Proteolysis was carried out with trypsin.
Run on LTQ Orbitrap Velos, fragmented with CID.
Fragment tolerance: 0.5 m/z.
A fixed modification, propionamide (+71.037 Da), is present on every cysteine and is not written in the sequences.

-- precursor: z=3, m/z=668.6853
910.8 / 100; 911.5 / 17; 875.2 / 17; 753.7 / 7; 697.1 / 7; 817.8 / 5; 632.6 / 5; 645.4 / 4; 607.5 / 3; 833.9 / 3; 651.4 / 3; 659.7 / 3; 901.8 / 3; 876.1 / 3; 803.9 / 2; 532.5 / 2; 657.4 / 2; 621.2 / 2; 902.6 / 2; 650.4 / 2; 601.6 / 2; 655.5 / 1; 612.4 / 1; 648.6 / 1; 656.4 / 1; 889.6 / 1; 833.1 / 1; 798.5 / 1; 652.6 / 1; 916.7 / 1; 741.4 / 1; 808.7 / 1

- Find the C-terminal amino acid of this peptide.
  Residue: lysine (K).

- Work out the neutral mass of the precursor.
  Multiplying (m/z − 1.00728) by 3 gives a neutral mass of 2003.034 Da.

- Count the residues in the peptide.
  A total of 17 residues.

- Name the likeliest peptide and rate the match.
  1. AIADQLESIRQENFELK: near certain

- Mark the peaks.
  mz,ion
607.5,y15+++
632.6,y10++
697.1,y11++
753.7,y12++
817.8,y13++
875.2,y14++
910.8,y15++